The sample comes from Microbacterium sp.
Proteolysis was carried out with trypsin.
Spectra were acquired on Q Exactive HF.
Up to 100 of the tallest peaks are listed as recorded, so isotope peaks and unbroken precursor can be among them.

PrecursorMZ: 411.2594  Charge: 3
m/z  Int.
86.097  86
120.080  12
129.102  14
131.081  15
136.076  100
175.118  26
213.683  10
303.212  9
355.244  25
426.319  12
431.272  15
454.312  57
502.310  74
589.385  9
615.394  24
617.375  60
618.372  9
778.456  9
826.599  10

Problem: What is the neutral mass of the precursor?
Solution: The calculation (m/z − 1.00728) × 3 returns 1230.756 Da.

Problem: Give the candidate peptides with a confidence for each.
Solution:
- RVVVYIAQKR (confidence 99%)

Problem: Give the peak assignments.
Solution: 86.097: imm L/I | 120.080: b2-NH3^2 | 136.076: imm Y | 175.118: y1 | 303.212: y2 | 355.244: b3 | 426.319: a4 | 431.272: y3 | 454.312: b4 | 502.310: y4 | 615.394: y5 | 617.375: b5 | 778.456: y6

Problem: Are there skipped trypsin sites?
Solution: missed=2; after R1 and K9.

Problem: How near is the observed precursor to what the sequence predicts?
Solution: m/z (calc) = 411.2593; error = +0.2 ppm.

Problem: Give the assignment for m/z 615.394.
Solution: The peak at m/z 615.394 is the ion y5, which here means the last 5 residues (IAQKR), charge 1+.